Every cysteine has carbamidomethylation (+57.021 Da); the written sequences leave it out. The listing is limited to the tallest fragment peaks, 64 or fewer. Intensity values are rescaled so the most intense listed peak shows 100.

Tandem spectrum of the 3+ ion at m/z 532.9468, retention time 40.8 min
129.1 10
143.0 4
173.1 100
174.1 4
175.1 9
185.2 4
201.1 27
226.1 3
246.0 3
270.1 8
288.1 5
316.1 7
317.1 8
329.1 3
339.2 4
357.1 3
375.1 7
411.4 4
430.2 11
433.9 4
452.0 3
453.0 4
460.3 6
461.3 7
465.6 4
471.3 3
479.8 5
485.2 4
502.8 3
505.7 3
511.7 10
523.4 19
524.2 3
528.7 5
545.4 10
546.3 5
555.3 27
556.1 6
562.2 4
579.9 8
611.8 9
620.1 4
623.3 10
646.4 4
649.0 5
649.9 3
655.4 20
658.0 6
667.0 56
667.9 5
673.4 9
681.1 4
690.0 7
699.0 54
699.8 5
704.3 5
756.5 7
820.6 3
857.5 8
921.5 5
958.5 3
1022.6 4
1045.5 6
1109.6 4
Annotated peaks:
- y1, 175.1
- y2, 246.0
- y3, 317.1
- y4, 430.2
- y5, 545.4
- y6, 673.4
- y8, 921.5
- y8^2, 461.3
- y9, 1022.6
- y9^2, 511.7
- y10, 1109.6
- y10^2, 555.3
- y11^2, 611.8
- y12^2, 655.4
- y13^2, 699.0
- b2, 201.1
- b3, 288.1
- b4, 375.1
- b3-H2O, 270.1
- b4-H2O, 357.1
- a2, 173.1
- y5 iso1, 546.3
Possible sequences: {"SLSSISTTM(ox)KDLAAR": "almost certain"}
Mass error: -0.2 ppm; Bonds covered: 12 of 14; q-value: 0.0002; Neutral mass: 1595.819 Da

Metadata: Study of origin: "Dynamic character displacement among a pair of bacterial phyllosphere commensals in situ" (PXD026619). The study covers Rhizobium sp. Leaf68 and Sphingomonas sp. Leaf257. Proteins were cut into peptides with trypsin. Acquisition: HCD on Orbitrap Fusion. MS2 resolution: low (0.5 m/z tolerance).